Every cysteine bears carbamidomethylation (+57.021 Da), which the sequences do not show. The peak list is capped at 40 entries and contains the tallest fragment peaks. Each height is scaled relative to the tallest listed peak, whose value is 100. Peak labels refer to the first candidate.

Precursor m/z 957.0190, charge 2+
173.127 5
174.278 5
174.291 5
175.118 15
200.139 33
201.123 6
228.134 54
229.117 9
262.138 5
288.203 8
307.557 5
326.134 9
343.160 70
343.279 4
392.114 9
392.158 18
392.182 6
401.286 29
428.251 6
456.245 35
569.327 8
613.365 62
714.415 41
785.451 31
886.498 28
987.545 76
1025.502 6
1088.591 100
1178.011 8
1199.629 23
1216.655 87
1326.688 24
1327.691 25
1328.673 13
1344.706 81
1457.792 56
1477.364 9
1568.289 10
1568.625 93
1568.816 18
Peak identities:
| m/z | ion |
|---|---|
| 175.118 | y1 |
| 288.203 | y2 |
| 401.286 | y3 |
| 613.365 | y5 |
| 714.415 | y6 |
| 785.451 | y7 |
| 886.498 | y8 |
| 987.545 | y9 |
| 1088.591 | y10 |
| 1216.655 | y11 |
| 1344.706 | y12 |
| 1457.792 | y13 |
| 228.134 | b2 |
| 343.160 | b3 |
| 456.245 | b4 |
| 569.327 | b5 |
| 1199.629 | b11 |
| 1326.688 | y12-H2O |
| 1327.691 | y12-NH3 |
| 326.134 | b3-NH3 |
| 200.139 | a2 |
| 428.251 | a4 |
| 201.123 | int(ID-CO) |
| 229.117 | int(ID) |
Peptide candidates: {"NIDLLQQTTTATPDIIR": "99%"}
Modifications: none; Formula: C82H141N23O29; Calculated monoisotopic mass: 1912.0266 Da; Mass error: -1.6 ppm; Share of listed intensity explained: 81%; Bond coverage: 14 of 16; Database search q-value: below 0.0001; Taxon: Schistosoma mansoni; Observed mass: 1912.023 Da

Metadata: The sample under study is from Schistosoma mansoni. Experimental condition: material: esophageal fragment of adult worm; time: adult, 45 days after mouse infection. Protein cleavage by trypsin. Tandem mass spectra were obtained on Q Exactive HF.